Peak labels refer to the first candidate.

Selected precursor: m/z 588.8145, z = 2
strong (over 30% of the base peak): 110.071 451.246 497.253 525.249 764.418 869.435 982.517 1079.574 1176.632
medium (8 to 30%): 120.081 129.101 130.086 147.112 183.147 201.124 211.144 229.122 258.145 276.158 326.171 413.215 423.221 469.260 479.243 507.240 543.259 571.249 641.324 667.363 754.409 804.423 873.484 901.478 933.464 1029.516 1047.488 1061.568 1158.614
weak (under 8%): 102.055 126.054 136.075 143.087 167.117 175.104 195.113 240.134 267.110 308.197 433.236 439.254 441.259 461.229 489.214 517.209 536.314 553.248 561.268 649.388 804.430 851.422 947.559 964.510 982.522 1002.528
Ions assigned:
y9 1079.574
p 1176.632
b7 764.418
y7 869.435
b8(2+) 451.246
imm(H) 110.071
y3 413.215
PL-CO internal 183.147
y9-H2O 1061.568
y6 754.409
y1-H2O 129.101
b8 901.478
b4 423.221
y2-H2O 258.145
y5 641.324
PLD internal 326.171
y1 147.112
a8 873.484
y2 276.158
PL internal 211.144
PLDILD internal 667.363
y1-NH3 130.086
y7-H2O 851.422
HE internal 267.110
b5 536.314
PLDI internal 439.254
y8-H2O 964.510
b6 649.388
imm(E) 102.055
b2 195.113
y8 982.522
a2 167.117
b3 308.197
Top hit: PPLDILDHEK (prob. 99%)
Explained intensity: 63%
Cleavages seen: 9 of 9

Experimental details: The digesting enzyme was trypsin.